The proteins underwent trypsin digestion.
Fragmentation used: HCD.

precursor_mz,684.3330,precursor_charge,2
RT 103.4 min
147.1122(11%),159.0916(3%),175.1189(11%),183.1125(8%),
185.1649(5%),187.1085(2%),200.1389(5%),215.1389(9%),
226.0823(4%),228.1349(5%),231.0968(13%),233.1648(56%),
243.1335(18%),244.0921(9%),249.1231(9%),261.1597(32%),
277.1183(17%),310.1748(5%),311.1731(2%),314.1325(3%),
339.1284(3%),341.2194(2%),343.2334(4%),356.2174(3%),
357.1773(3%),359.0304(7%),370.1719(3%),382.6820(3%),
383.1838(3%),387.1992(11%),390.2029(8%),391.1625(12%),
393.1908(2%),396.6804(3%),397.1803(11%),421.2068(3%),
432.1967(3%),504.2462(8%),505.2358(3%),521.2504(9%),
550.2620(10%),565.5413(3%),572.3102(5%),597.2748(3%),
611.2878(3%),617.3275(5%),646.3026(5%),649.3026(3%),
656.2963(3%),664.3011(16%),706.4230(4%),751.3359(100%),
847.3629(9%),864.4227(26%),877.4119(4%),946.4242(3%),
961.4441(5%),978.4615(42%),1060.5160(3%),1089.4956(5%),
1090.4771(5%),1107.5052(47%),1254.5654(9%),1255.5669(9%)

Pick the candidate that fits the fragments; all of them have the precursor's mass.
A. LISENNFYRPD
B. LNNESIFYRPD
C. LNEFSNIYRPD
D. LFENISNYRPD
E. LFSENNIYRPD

D = LFENISNYRPD. Count of matched b and y ions: 4 for A, 5 for B, 8 for C, 13 for D and 6 for E.

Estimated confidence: confident
Matched peaks:
  231.10 y(2)
  387.20 y(3)
  550.26 y(4)
  664.30 y(5)
  751.34 y(6)
  864.42 y(7)
  978.46 y(8)
  1107.51 y(9)
  1254.57 y(10)
  261.16 b(2)
  390.20 b(3)
  504.25 b(4)
  617.33 b(5)
  370.17 y(3)-NH3
  646.30 y(5)-H2O
  961.44 y(8)-NH3
  1089.50 y(9)-H2O
  1090.48 y(9)-NH3
  233.16 a(2)
  200.14 int NI-CO
  226.08 int EN-H2O
  228.13 int NI
  244.09 int EN
  249.12 int FE-CO
  277.12 int FE
  357.18 int ENI
  391.16 int FEN
  1255.57 y(10) iso1